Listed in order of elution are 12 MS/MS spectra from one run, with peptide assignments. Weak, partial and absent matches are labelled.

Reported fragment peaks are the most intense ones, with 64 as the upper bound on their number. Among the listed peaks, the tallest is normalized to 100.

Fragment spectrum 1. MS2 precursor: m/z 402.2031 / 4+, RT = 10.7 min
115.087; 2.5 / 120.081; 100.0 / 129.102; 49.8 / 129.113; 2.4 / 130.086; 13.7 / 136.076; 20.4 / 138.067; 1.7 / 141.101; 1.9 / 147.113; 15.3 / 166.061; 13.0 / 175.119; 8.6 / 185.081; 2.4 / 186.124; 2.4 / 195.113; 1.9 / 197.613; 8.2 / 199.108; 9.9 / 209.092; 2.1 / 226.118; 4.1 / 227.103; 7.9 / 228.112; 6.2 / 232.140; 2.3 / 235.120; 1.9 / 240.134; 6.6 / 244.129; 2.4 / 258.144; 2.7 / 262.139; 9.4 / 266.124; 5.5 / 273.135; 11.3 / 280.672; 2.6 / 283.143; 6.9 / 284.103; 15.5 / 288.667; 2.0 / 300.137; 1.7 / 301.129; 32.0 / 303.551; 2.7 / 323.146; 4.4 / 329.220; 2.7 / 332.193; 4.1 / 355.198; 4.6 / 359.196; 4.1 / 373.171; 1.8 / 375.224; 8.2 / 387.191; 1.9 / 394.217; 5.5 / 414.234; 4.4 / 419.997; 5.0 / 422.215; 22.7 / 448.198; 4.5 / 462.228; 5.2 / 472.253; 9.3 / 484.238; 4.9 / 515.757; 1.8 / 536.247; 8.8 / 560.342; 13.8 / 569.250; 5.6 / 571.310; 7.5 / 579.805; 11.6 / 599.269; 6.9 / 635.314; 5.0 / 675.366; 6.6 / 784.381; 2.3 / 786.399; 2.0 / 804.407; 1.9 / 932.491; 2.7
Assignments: 147.113 (y1 +K), 262.139 (y2 +N[+0.9840]), 375.224 (y3 +L), 560.342 (y5 +GK), 280.672 (y5++), 675.366 (y6 +D), 804.407 (y7 +E), 579.805 (y10++ +PEK), 448.198 (b3 +FYH), 129.102 (y1-H2O), 130.086 (y1-NH3), 244.129 (y2-H2O), 786.399 (y7-H2O), 784.381 (b6-H2O), 283.143 (a2), 186.124 (int GK), 199.108 (int PE-CO), 209.092 (int PE-H2O), 227.103 (int PE), 235.120 (int HP), 240.134 (int EK-H2O), 258.144 (int EK), 273.135 (int YH-CO), 301.129 (int YH), 355.198 (int PEK), 373.171 (int KED), 414.234 (int DGKL), 484.238 (int PEKE), 599.269 (int PEKED), 120.081 (imm(F)), 136.076 (imm(Y))
Possible identities:
1. FYHPEKEDGKLN[+0.9840]K (confidence 99%)

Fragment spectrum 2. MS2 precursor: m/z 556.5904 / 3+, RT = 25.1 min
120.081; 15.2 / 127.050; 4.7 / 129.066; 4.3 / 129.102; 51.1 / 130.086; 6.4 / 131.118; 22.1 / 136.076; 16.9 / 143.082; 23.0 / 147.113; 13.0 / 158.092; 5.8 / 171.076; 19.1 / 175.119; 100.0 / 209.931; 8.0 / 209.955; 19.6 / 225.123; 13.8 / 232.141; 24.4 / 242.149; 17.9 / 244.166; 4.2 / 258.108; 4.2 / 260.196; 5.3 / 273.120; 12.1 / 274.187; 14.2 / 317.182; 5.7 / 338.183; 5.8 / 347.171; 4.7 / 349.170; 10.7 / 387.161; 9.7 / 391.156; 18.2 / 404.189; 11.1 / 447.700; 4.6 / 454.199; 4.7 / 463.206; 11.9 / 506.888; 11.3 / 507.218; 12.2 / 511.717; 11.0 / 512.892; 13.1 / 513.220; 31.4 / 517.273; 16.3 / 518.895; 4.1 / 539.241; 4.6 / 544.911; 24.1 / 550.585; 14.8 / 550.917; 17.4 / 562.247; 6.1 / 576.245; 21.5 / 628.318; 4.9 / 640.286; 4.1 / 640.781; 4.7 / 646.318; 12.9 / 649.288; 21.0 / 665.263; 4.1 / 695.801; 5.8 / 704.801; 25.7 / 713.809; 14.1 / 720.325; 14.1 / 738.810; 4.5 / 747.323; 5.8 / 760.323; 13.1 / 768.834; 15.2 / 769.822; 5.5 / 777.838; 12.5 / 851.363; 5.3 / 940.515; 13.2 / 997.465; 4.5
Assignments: 175.119 (y1 +R), 404.189 (y3 +ND), 517.273 (y4 +L), 646.318 (y5 +E), 649.288 (y10++), 713.809 (y11++ +E), 777.838 (y12++ +Q), 518.895 (y12+++), 242.149 (b2 +LQ), 391.156 (b6++), 447.700 (b7++ +L), 576.245 (b9++ +QE), 747.323 (b12++ +LND), 158.092 (y1-NH3), 273.120 (y2-NH3), 387.161 (y3-NH3), 640.286 (y10-H2O++), 640.781 (y10-NH3++), 704.801 (y11-H2O++), 768.834 (y12-H2O++), 225.123 (b2-NH3), 738.810 (b12-NH3++), 550.585 (precursor-H2O+++), 550.917 (precursor-NH3+++), 258.108 (int QE)
Possible identities:
1. LQEKEDLQELNDR with a calcium ion in place of two protons (+37.947 Da) (unlocalised) (confidence 90%)

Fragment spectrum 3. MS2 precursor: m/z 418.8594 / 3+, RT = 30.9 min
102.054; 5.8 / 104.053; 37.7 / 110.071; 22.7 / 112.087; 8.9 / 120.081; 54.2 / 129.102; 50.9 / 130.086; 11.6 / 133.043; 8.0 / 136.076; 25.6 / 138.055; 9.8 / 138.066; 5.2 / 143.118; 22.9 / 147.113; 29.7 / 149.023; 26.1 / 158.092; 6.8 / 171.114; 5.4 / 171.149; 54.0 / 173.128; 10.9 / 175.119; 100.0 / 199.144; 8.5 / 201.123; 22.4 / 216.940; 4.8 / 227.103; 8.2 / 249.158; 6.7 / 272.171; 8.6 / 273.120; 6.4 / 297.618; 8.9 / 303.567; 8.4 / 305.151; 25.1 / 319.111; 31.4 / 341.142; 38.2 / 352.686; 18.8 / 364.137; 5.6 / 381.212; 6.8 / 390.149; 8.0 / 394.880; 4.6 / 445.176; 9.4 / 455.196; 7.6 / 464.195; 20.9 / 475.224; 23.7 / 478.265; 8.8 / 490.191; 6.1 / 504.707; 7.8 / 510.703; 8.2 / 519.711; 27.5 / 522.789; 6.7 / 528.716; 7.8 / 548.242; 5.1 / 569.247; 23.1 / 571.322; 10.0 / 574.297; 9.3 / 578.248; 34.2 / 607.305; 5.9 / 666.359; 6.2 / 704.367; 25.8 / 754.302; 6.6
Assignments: 175.119 (y1 +R), 475.224 (y4 +GQD), 574.297 (y5 +V), 364.137 (y6++ +D[+37.9469]), 464.195 (y8++ +SL), 528.716 (y9++ +E), 578.248 (y10++ +V), 199.144 (b2 +VV), 158.092 (y1-NH3), 273.120 (y2-NH3), 519.711 (y9-H2O++), 569.247 (y10-H2O++), 171.149 (a2), 102.054 (imm(E)), 112.087 (imm(R-NH3))
Possible identities:
1. VVESLDVGQDR + a calcium ion in place of two protons (+37.947 Da) (site open) (confidence 90%)

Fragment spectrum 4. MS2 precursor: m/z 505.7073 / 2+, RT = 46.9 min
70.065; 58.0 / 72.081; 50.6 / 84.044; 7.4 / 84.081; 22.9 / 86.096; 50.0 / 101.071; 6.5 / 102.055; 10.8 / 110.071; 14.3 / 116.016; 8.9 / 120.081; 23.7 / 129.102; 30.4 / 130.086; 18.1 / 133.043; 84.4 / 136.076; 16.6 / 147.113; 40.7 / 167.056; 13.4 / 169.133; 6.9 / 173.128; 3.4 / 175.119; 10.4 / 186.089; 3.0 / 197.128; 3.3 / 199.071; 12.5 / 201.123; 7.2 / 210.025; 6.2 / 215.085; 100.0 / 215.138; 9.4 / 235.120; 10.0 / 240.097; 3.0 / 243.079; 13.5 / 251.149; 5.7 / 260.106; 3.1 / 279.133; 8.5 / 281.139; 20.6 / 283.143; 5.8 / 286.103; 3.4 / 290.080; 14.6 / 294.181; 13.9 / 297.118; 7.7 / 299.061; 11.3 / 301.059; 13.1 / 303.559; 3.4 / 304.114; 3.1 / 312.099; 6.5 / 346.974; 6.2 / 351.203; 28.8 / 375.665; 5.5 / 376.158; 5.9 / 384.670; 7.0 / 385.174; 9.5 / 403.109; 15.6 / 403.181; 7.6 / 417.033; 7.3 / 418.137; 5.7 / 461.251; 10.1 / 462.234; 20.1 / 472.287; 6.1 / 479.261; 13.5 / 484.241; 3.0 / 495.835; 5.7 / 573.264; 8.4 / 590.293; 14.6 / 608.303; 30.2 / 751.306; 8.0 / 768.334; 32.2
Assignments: 147.113 (y1 +K), 294.181 (y2 +F), 351.203 (y3 +G), 479.261 (y4 +Q), 608.303 (y5 +E), 768.334 (y6 +C[+57.0215]), 384.670 (y6++), 243.079 (b2 +C[+39.9949]V), 403.109 (b3 +C[+57.0215]), 129.102 (y1-H2O), 130.086 (y1-NH3), 461.251 (y4-H2O), 462.234 (y4-NH3), 590.293 (y5-H2O), 751.306 (y6-NH3), 375.665 (y6-H2O++), 376.158 (y6-NH3++), 116.016 (a1), 215.085 (a2), 186.089 (int QG), 260.106 (int VC[+57.0215]), 290.080 (int C[+57.0215]E), 418.137 (int C[+57.0215]EQ), 72.081 (imm(V)), 84.044 (imm(E-H2O)), 84.081 (imm(K-NH3)), 101.071 (imm(Q)), 102.055 (imm(E)), 120.081 (imm(F)), 133.043 (imm(C(cam)))
Possible identities:
1. C[+39.9949]VC[+57.0215]EQGFK (confidence 75%)

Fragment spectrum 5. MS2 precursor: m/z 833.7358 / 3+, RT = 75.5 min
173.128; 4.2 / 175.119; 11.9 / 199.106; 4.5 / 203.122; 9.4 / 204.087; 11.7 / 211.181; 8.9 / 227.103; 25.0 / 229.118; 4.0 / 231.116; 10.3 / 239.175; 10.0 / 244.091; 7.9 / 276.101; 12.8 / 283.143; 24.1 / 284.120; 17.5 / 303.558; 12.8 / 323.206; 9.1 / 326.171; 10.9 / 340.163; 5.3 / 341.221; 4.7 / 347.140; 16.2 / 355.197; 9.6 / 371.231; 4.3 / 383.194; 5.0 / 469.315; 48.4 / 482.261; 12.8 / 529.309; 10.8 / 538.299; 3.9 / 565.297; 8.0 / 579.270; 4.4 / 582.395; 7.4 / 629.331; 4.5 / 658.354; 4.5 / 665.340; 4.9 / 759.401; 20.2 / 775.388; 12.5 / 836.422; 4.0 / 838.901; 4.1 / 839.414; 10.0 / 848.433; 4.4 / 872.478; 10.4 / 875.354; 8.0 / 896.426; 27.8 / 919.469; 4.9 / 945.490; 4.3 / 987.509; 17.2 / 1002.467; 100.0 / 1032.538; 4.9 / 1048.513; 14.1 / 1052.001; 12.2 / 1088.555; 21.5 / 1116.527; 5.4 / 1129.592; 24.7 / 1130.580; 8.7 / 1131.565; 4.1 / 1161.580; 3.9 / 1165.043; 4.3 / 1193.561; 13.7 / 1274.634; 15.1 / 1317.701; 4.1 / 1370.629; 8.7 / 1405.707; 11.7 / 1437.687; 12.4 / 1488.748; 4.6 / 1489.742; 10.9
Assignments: 175.119 (y1 +R), 579.270 (y4 +C[+57.0215]PF), 775.388 (y6 +PV), 945.490 (y8 +LG), 1032.538 (y9 +S), 1129.592 (y10 +P), 565.297 (y10++), 1405.707 (y12 +FE), 838.901 (y14++ +RD), 896.426 (y15++ +D), 1002.467 (y17++ +PD), 1052.001 (y18++ +V), 1116.527 (y19++ +E), 1165.043 (y20++ +P), 1193.561 (y21++ +G), 1370.629 (b12), 326.171 (int PEV), 355.197 (int PSLG), 383.194 (int GPEV)
Possible identities:
1. IGPEVPDDRDFEPSLGPVC[+57.0215]PFR (confidence 99%)

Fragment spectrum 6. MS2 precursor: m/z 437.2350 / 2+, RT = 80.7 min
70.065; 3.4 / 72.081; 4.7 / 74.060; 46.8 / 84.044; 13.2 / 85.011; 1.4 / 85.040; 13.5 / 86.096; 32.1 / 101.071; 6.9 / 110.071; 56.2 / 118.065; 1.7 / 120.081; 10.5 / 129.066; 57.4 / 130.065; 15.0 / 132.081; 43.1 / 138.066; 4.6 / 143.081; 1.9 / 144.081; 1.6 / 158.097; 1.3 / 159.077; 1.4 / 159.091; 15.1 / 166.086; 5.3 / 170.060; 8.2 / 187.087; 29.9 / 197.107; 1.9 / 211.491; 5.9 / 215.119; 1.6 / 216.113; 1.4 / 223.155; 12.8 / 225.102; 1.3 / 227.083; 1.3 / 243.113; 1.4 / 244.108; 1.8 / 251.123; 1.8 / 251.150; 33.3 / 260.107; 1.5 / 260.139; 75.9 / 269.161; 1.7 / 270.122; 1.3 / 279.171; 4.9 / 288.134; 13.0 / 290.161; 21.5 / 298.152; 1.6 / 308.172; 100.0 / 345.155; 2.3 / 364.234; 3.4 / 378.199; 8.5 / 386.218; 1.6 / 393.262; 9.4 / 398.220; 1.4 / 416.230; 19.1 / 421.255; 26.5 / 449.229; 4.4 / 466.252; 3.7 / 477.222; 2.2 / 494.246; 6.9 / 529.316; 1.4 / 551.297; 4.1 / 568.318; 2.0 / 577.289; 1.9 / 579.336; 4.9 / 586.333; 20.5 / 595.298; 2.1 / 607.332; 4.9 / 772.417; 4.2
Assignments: 166.086 (y1 +F), 279.171 (y2 +L), 416.230 (y3 +H), 529.316 (y4 +L), 586.333 (y5 +G), 772.417 (y6 +W), 288.134 (b2 +TW), 345.155 (b3 +G), 595.298 (b5 +LH), 298.152 (b5++), 398.220 (y3-H2O), 270.122 (b2-H2O), 577.289 (b5-H2O), 74.060 (a1), 260.139 (a2), 308.172 (int GLH), 364.234 (int LHL), 421.255 (int GLHL), 86.096 (imm(L/I)), 110.071 (imm(H)), 120.081 (imm(F)), 159.091 (imm(W))
Possible identities:
1. TWGLHLF (confidence 90%)

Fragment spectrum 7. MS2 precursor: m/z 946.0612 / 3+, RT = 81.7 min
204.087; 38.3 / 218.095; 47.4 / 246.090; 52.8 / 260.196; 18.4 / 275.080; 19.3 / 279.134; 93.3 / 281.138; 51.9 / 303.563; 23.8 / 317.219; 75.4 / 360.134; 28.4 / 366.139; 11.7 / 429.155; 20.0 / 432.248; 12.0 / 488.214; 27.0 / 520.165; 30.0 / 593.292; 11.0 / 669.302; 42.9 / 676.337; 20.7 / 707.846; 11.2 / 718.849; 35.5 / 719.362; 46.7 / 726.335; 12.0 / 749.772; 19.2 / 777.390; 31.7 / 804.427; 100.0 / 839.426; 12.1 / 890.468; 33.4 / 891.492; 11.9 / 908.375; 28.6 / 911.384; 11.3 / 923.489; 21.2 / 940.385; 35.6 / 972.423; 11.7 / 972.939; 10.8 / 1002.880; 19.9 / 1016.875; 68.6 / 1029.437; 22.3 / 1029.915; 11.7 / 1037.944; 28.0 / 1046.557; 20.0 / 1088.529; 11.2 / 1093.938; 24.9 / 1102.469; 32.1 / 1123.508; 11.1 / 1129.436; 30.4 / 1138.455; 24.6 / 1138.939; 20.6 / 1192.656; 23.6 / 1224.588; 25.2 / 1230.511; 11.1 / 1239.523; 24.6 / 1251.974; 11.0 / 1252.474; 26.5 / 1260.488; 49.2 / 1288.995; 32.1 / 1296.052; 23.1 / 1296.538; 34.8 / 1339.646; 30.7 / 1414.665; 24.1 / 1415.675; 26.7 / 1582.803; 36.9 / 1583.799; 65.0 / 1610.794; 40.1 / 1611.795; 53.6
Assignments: 260.196 (y2 +LK), 317.219 (y3 +G), 432.248 (y4 +D), 804.427 (y8), 1224.588 (y12), 972.423 (y19++), 1037.944 (y20++ +M), 1102.469 (y21++ +E), 1296.052 (y24++ +NC[+57.0215]I), 246.090 (b2 +NM), 360.134 (b3 +N), 520.165 (b4 +C[+57.0215]), 1029.437 (y20-NH3++), 1093.938 (y21-NH3++), 1230.511 (y23-NH3++), 218.095 (a2), 940.385 (precursor-NH3+++), 488.214 (int PGAFD)
Possible identities:
1. NMNC[+57.0215]IEMGGNPLENSGFEPGAFDGLK and a calcium ion in place of two protons (+37.947 Da), position not fixed by the fragments (confidence 40%)

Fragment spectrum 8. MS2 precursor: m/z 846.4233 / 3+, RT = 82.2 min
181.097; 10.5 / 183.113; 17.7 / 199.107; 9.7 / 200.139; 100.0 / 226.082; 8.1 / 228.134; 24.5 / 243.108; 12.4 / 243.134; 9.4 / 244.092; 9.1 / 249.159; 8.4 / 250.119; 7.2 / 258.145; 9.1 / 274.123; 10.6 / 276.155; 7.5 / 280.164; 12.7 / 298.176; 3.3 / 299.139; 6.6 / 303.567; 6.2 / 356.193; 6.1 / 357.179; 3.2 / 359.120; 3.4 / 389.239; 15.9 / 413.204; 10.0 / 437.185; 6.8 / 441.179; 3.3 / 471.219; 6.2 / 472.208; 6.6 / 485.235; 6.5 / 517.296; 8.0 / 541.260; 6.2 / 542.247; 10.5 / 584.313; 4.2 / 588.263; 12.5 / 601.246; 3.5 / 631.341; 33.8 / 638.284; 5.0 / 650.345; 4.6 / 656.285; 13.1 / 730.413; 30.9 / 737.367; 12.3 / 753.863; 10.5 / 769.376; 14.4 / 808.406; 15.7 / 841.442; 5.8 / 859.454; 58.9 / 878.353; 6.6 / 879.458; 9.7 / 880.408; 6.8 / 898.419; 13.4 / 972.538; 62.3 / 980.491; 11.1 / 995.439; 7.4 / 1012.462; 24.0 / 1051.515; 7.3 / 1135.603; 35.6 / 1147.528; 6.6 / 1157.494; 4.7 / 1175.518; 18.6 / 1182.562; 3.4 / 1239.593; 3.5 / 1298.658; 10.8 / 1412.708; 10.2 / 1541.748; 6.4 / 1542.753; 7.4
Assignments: 276.155 (y2 +EK), 389.239 (y3 +L), 517.296 (y4 +Q), 631.341 (y5 +N), 730.413 (y6 +V), 859.454 (y7 +E), 972.538 (y8 +L), 1135.603 (y9 +Y), 1298.658 (y10 +Y), 1412.708 (y11 +N), 1541.748 (y12 +E), 808.406 (y20+++), 228.134 (b2 +NI), 769.376 (b7), 1239.593 (b11), 258.145 (y2-H2O), 841.442 (y7-H2O), 200.139 (a2), 181.097 (int PT-H2O), 199.107 (int PT), 226.082 (int EN-H2O), 243.108 (int NQ), 243.134 (int LE), 244.092 (int EN), 280.164 (int PTV-H2O), 298.176 (int PTV), 356.193 (int NQL), 357.179 (int ENL), 359.120 (int N[+0.9840]EN), 413.204 (int PTVN[+0.9840]), 441.179 (int NYY), 471.219 (int NLEN), 485.235 (int NQLE), 542.247 (int PTVN[+0.9840]E), 656.285 (int PTVN[+0.9840]EN), 1542.753 (y12 isotope)
Possible identities:
1. NIPTVN[+0.9840]ENLENYYLEVNQLEK (confidence 45%)
2. NIPTVNENLENYYLEVNQLEK via the M+1 peak (confidence 35%)

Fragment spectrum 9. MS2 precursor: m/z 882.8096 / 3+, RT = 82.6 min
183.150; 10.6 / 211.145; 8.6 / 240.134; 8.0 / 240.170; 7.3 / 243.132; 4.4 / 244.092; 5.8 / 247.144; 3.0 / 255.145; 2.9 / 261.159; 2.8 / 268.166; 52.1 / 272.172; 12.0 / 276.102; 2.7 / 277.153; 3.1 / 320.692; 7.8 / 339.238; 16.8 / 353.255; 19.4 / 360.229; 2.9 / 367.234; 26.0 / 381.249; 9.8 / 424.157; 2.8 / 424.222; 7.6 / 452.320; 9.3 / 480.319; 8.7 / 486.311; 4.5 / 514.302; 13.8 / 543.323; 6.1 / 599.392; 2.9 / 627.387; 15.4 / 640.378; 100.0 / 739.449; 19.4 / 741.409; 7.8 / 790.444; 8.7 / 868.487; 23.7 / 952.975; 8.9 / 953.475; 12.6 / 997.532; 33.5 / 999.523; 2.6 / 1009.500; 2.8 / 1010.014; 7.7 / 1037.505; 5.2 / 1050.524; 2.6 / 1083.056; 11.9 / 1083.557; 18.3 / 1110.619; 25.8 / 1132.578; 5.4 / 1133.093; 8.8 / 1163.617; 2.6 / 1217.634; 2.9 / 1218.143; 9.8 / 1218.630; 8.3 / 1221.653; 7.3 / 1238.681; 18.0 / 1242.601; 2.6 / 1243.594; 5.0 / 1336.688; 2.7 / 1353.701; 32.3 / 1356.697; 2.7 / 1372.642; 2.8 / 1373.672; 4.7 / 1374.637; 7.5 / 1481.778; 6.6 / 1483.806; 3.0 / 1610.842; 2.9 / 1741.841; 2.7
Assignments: 272.172 (y2 +PR), 543.323 (y5 +SAL), 640.378 (y6 +P), 320.692 (y6++), 739.449 (y7 +V), 868.487 (y8 +E), 997.532 (y9 +E), 1110.619 (y10 +L), 1238.681 (y11 +Q), 1353.701 (y12 +N[+0.9840]), 1481.778 (y13 +K), 741.409 (y13++), 1610.842 (y14 +E), 952.975 (y16++ +YM), 1083.056 (y18++ +FL), 1132.578 (y19++ +V), 1217.634 (y21++ +GL), 211.145 (b2 +LP), 268.166 (b3 +G), 381.249 (b4 +L), 480.319 (b5 +V), 627.387 (b6 +F), 1163.617 (b10), 953.475 (b16++), 255.145 (y2-NH3), 1221.653 (y11-NH3), 1336.688 (y12-NH3), 183.150 (a2), 240.170 (a3), 353.255 (a4), 452.320 (a5), 599.392 (a6), 243.132 (int LE), 244.092 (int N[+0.9840]Q), 247.144 (int VF), 261.159 (int FL), 277.153 (int LY), 360.229 (int LVF), 367.234 (int PGLV), 424.157 (int YME), 424.222 (int FLY), 514.302 (int PGLVF), 1083.557 (y18++ isotope), 1218.143 (y21++ isotope)
Possible identities:
1. LPGLVFLYMEKN[+0.9840]QLEEVPSALPR via the M+2 peak (confidence 85%)

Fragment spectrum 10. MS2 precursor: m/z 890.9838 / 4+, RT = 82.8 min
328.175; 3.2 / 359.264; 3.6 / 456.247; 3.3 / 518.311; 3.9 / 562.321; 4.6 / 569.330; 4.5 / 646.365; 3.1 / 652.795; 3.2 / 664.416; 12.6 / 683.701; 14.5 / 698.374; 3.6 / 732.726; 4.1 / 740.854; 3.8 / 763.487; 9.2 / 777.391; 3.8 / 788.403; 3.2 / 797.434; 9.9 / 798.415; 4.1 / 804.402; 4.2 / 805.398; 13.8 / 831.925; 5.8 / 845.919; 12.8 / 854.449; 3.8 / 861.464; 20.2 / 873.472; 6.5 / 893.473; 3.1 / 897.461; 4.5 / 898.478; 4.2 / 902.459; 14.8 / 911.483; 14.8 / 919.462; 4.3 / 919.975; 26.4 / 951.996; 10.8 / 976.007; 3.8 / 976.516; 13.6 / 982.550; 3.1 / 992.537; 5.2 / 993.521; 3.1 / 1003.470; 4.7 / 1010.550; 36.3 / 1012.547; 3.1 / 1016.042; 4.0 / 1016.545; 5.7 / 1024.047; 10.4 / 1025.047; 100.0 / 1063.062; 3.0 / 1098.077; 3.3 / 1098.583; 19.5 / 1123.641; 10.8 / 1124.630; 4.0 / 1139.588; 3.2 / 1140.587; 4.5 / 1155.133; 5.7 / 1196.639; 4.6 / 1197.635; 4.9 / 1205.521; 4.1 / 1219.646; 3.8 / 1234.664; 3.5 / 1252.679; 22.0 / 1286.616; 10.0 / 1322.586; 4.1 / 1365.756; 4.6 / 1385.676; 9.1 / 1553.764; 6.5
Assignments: 359.264 (y3 +LVK), 664.416 (y6 +PAH), 763.487 (y7 +V), 861.464 (y16++), 1024.047 (y19++ +PIN[+0.9840]), 569.330 (b6), 698.374 (b7 +E), 797.434 (b8 +V), 854.449 (b9 +G), 911.483 (b10 +G), 1010.550 (b11 +V), 1123.641 (b12 +L), 1252.679 (b13 +E), 1365.756 (b14 +L), 893.473 (b10-H2O), 992.537 (b11-H2O), 1234.664 (b13-H2O), 518.311 (int PAHLV)
Possible identities:
1. LLGVGEEVGGVLELFPIN[+0.9840]GSSVVEREDVPAHLVK via the M+2 peak (confidence 90%)

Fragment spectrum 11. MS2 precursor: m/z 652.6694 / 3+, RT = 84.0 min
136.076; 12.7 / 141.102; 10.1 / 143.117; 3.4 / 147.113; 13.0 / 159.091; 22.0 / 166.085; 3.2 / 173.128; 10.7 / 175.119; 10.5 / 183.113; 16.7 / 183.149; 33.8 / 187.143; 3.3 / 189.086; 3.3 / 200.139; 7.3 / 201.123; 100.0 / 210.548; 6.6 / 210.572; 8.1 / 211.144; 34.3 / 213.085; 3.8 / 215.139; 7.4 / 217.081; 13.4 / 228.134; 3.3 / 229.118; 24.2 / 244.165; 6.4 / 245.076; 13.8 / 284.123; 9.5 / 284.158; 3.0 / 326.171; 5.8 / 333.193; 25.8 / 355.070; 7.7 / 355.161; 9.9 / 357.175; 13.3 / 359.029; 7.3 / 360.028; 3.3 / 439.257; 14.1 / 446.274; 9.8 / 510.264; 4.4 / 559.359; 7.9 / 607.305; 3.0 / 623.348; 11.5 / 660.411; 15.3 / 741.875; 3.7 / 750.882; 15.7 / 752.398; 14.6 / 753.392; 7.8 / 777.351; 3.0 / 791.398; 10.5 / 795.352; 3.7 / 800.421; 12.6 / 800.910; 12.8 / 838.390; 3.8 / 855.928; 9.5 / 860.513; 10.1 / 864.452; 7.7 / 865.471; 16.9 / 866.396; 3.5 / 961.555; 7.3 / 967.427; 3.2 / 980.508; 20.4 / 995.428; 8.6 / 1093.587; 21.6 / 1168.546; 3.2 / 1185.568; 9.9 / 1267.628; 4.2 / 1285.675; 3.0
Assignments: nothing assigned
Possible identities: unidentified

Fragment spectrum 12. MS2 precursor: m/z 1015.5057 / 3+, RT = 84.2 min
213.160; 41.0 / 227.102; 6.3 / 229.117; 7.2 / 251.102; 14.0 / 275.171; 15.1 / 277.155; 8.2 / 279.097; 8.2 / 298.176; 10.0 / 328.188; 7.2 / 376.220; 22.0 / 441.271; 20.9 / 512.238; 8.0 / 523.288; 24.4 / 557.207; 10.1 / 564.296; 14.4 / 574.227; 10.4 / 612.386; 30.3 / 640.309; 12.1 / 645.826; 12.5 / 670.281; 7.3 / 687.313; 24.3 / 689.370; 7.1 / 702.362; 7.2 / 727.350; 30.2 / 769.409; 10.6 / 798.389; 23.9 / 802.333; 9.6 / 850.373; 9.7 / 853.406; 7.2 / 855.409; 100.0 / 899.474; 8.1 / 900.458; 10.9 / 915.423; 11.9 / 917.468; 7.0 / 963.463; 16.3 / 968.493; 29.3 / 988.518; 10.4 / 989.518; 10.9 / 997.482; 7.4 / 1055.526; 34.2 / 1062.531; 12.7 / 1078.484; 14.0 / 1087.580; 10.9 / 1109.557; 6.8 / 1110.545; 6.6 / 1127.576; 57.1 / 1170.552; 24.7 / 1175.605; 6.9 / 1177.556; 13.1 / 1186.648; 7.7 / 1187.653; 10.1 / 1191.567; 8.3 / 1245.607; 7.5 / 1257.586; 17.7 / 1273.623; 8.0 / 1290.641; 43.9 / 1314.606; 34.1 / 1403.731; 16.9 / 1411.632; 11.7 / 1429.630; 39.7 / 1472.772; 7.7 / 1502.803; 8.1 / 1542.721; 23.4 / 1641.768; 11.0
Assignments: 275.171 (y3 +GAK), 376.220 (y4 +T), 523.288 (y5 +F), 853.406 (y9), 213.160 (b2 +IV), 441.271 (b4 +LD), 769.409 (b8), 900.458 (b9 +M), 1127.576 (b11 +NI), 1290.641 (b12 +Y), 1403.731 (b13 +L), 1502.803 (b14 +V), 1109.557 (b11-H2O), 1110.545 (b11-NH3), 1273.623 (b12-NH3), 328.188 (int VLD), 574.227 (int PSGSMN)
Possible identities:
1. IVLDPSGSMNIYLVLDGSDSIGASN[+0.9840]FTGAK via the M+2 peak (confidence 90%)

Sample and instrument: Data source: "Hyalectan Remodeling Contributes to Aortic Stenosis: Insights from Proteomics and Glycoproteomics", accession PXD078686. Sample from Homo sapiens. Conditions of this sample: material: aortic valve leaflet; extract: 4 M guanidine hydrochloride extract (core matrisome), deglycosylated. Protein cleavage by trypsin. The measurements used Q Exactive HF as the mass spectrometer and HCD for fragmentation.